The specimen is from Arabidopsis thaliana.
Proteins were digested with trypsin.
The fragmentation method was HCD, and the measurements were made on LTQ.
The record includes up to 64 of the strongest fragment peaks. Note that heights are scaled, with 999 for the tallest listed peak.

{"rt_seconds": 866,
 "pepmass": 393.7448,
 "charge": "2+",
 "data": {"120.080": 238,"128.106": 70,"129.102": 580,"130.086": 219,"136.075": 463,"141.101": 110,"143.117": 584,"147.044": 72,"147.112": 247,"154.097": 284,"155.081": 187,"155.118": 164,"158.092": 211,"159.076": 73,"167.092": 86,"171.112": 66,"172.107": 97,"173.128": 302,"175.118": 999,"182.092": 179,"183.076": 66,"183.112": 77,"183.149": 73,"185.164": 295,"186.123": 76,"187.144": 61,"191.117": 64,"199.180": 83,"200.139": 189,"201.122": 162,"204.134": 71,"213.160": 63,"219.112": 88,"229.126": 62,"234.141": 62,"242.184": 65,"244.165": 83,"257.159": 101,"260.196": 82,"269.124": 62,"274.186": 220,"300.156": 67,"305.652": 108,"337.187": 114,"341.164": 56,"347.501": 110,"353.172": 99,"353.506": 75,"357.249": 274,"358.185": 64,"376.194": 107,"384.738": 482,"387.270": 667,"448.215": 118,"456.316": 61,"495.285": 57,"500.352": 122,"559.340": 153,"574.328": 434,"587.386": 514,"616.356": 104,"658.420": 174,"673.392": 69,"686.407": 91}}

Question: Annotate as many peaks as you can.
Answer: 175.118 = y1, 274.186 = y2, 387.270 = y3, 500.352 = y4, 587.386 = y5, 658.420 = y6, 158.092 = y1-NH3, 257.159 = y2-NH3, 182.092 = b2-H2O, 183.076 = b2-NH3, 269.124 = b3-H2O, 172.107 = a2, 384.738 = precursor-H2O²⁺

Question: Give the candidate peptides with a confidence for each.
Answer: QASIIVR
Estimated confidence: very high, 99%

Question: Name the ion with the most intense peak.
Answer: m/z 175.118 is y1: the last residue (R), charge 1+.

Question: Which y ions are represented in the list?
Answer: y1, y2, y3, y4, y5 and y6.